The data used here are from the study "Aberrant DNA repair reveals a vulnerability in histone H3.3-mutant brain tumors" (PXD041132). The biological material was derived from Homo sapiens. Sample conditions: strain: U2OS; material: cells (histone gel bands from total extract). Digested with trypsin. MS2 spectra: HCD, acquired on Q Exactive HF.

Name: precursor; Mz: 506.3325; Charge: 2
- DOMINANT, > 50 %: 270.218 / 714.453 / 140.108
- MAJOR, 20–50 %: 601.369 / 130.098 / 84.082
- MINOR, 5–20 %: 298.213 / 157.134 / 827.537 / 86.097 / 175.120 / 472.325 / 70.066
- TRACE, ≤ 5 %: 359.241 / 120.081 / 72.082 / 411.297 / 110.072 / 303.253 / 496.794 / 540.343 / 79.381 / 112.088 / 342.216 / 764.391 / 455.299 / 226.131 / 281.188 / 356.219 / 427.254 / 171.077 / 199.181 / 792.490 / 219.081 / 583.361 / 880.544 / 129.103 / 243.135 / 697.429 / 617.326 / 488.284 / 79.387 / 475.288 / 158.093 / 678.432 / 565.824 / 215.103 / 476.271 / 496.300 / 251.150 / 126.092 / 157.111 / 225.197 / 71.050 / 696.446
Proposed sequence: K(prop)IIELK(prop)R
Probability correct: 0.85
Mods: propionylation on K1 and propionylation on K6
Calculated monoisotopic mass: 1010.6488 Da
Precursor mass error: +1.6 ppm
Bonds covered: 6 of 6
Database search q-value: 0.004
Assignments: [(175.120, "y1 +R"), (359.241, "y2 +K(prop)"), (472.325, "y3 +L"), (601.369, "y4 +E"), (714.453, "y5 +I"), (827.537, "y6 +I"), (298.213, "b2 +K(prop)I"), (411.297, "b3 +I"), (540.343, "b4 +E"), (157.111, "y1-H2O"), (158.093, "y1-NH3"), (342.216, "y2-NH3"), (455.299, "y3-NH3"), (583.361, "y4-H2O"), (696.446, "y5-H2O"), (697.429, "y5-NH3"), (281.188, "b2-NH3"), (157.134, "a1"), (270.218, "a2"), (243.135, "internal-IE"), (356.219, "internal-IIE"), (427.254, "internal-ELK(prop)"), (86.097, "imm L/I"), (112.088, "imm R-NH3")]